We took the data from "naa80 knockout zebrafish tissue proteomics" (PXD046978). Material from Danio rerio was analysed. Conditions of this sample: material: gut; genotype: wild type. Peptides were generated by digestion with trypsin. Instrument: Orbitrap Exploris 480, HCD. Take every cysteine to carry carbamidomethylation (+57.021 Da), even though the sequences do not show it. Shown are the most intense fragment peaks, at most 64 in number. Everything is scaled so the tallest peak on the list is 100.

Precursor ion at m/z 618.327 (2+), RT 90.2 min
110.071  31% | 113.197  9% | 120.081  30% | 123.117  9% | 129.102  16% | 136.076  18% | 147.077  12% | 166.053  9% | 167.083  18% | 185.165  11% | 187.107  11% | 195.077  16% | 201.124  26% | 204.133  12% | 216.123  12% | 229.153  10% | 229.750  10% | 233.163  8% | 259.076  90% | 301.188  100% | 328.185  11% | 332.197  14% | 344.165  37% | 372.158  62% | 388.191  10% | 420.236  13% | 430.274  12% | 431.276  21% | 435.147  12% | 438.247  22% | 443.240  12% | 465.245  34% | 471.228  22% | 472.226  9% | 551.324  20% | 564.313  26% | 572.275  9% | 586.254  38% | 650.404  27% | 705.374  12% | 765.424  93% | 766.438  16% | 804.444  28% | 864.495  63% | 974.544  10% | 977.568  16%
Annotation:
ion	m/z
y2 +GK	204.133
y3 +P	301.188
y4 +H	438.247
y5 +L	551.324
y6 +V	650.404
y7 +D	765.424
y8 +V	864.495
y9 +I	977.568
b2 +[Gln->pyro-Glu]-QM[Oxidation]	259.076
b3 +I	372.158
b4 +V	471.228
b5 +D	586.254
y1-H2O	129.102
y2-NH3	187.107
y4-H2O	420.236
b2-CH4SO	195.077
a3	344.165
internal IVD	328.185
internal DVLH	465.245
imm H	110.071
Leading candidate: [Gln->pyro-Glu]-QM[Oxidation]IVDVLHPGK
Est. probability: 99%
Other contenders: -
Molecular formula: C55H90N14O16S
Backbone bonds with an ion: 8 of 10
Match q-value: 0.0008
Source protein: 40S ribosomal protein S24 (rps24, B7ZD34)
Protein positions: 22-32
Protein's organism: Danio rerio
Neutral mass: 1234.639 Da